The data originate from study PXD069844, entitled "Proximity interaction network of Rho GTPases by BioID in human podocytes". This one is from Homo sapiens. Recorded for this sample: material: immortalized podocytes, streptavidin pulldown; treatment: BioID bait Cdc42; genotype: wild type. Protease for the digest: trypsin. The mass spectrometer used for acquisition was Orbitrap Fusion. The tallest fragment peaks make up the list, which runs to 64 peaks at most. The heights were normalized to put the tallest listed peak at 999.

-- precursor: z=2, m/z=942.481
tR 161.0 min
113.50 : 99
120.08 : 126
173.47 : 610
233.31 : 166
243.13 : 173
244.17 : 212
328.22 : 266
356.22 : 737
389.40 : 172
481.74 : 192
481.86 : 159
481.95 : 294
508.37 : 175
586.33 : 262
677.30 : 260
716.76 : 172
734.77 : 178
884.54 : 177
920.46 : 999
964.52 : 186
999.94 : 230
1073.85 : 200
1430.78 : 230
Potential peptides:
* [Formyl]-TLLFTFNVPGSGNTYPK, 35%
* none of these, 65%
Peak identities:
244.17 → y2
920.46 → y9
243.13 → b2
356.22 → b3
964.52 → b8
586.33 → b5-H2O
328.22 → a3
120.08 → immonium F